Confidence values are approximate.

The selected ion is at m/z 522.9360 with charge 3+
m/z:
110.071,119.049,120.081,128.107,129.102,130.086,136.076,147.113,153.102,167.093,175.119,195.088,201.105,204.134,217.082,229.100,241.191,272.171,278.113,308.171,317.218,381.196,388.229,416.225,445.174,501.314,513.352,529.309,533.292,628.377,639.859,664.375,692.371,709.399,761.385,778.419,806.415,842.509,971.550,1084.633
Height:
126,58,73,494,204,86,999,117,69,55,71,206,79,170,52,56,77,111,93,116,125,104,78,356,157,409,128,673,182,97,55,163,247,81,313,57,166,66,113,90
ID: RSTAIYNPMSEIGK
Posterior probability: 0.99
Molecular formula: C67H111N19O22S
Monoisotopic mass: 1565.7872 Da
Bond coverage: 8 of 13
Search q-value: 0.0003
Protein: Histone-lysine N-methyltransferase, H3 lysine-79 specific (DOT1, Q04089)
Residues: 257-270
Taxon: Saccharomyces cerevisiae
Measured neutral mass: 1565.786 Da
Order taken from the database: R1-A4, P8-M9, S10-E11
Peak labels: 136.076 -> imm(Y); 529.309 -> b5; 501.314 -> a5; 416.225 -> b4; 761.385 -> y7; 692.371 -> b6; 129.102 -> y1-H2O; 533.292 -> y5; 204.134 -> y2; 806.415 -> b7; 664.375 -> a6; 445.174 -> internal PMSE; 317.218 -> y3; 147.113 -> y1; 381.196 -> y7++; 278.113 -> internal YN; 130.086 -> y1-NH3; 201.105 -> internal PM-CO; 388.229 -> a4; 778.419 -> a7; 229.100 -> internal PM; 217.082 -> internal SE

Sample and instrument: The sample was sourced from Saccharomyces cerevisiae. Experimental condition: material: purified Dot1p protein (gel band). Proteins were proteolysed with trypsin. The experiment used Q Exactive HF as its mass spectrometer.